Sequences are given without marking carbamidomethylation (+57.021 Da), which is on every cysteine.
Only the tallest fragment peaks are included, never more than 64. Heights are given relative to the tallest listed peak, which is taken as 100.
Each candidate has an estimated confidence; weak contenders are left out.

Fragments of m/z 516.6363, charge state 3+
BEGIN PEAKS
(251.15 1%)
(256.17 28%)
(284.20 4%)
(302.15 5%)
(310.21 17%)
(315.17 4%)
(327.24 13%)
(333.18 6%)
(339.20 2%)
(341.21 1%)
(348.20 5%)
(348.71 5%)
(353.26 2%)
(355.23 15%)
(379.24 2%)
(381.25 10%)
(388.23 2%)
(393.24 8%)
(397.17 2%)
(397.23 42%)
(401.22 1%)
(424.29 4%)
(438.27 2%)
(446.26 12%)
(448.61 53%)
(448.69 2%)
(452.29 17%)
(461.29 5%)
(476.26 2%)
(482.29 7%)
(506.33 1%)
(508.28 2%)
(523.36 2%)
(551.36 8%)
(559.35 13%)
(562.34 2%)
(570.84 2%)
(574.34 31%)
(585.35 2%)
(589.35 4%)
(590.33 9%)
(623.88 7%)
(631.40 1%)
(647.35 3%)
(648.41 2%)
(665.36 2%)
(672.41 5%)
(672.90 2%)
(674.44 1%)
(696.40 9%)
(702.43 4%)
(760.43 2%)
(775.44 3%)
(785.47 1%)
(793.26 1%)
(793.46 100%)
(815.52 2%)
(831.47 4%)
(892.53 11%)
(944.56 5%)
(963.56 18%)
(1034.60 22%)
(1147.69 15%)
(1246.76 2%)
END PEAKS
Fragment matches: 333.18 [y(3)], 446.26 [y(4)], 559.35 [y(5)], 696.40 [y(6)], 348.71 [y(6)^2], 793.46 [y(7)], 397.23 [y(7)^2], 892.53 [y(8)], 963.56 [y(9)], 482.29 [y(9)^2], 1034.60 [y(10)], 1147.69 [y(11)], 574.34 [y(11)^2], 1246.76 [y(12)], 623.88 [y(12)^2], 672.41 [y(13)^2], 448.61 [y(13)^3], 302.15 [b(3)], 401.22 [b(4)], 585.35 [b(6)], 315.17 [y(3)-H2O], 775.44 [y(7)-H2O], 388.23 [y(7)-H2O^2], 251.15 [int. HI], 256.17 [int. LAA], 284.20 [int. VLA], 310.21 [int. PVL], 339.20 [int. AAVP], 348.20 [int. PHI], 355.23 [int. VLAA], 381.25 [int. PVLA], 452.29 [int. PVLAA], 461.29 [int. PHII], 551.36 [int. PVLAAV], 590.33 [int. PHIIE], 647.35 [int. PHIIEG]
Ranking: {"GFPVLAAVPHIIEGK": 0.99}
Elemental formula: C74H118N18O18
Calculated mass: 1546.8871 Da
Mass error: -0.1 ppm
Matched intensity: 87%
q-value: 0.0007
Precursor neutral mass: 1546.887 Da
Residues whose order the peaks leave open: G1-F2, E13-K15

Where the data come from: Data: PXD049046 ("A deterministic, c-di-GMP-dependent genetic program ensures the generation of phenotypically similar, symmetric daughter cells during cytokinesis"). Species of origin: Myxococcus xanthus. Sample details: material: cells; treatment: biotin 100 µM and cephalexin 35 µg/ml; time: 4 h; medium: 1% CTT liquid medium; extract: streptavidin enrichment of biotinylated proteins, on-bead tryptic digest. Enzyme: trypsin. Fragmentation: HCD; instrument: Orbitrap Exploris 480.